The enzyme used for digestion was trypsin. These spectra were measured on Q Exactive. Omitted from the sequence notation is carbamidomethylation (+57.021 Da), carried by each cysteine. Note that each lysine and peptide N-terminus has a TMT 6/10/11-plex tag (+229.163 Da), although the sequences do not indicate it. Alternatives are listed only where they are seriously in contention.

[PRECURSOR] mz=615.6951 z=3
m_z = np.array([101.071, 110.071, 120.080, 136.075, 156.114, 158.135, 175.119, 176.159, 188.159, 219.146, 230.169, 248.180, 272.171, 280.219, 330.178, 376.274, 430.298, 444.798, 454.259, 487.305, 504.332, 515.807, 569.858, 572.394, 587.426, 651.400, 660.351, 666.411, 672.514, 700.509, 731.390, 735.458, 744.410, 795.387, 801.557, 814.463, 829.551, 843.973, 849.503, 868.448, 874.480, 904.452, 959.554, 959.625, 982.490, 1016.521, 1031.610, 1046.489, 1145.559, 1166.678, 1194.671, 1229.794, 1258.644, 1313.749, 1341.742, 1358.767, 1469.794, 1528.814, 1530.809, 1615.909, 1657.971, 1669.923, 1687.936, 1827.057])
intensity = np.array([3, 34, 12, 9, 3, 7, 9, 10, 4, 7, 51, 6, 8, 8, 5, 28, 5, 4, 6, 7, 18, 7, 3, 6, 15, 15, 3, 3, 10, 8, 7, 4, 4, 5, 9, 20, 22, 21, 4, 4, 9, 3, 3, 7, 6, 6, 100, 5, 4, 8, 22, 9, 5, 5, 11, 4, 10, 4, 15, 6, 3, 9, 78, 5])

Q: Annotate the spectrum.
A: imm Q = 101.07, imm F = 120.08, imm Y = 136.08, cleaved tag = 230.17, y1+ = 376.27, y2-NH3+ = 487.31, y2+ = 504.33, b1+ = 587.43, y3+ = 651.40, a2+ = 672.51, b2+ = 700.51, a3+ = 801.56, y4+ = 814.46, b3+ = 829.55, y6+ = 1016.52, b5+ = 1031.61, y7+ = 1145.56, a6+ = 1166.68, b6+ = 1194.67, y8+ = 1258.64, a7+ = 1313.75, b7+ = 1341.74, b8+ = 1469.79

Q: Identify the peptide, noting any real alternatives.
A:
- KIESDYFQK 99%

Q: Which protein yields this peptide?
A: Uncharacterized protein (NEMVEDRAFT_v1g245614, A7SJ78), residues 49 to 57.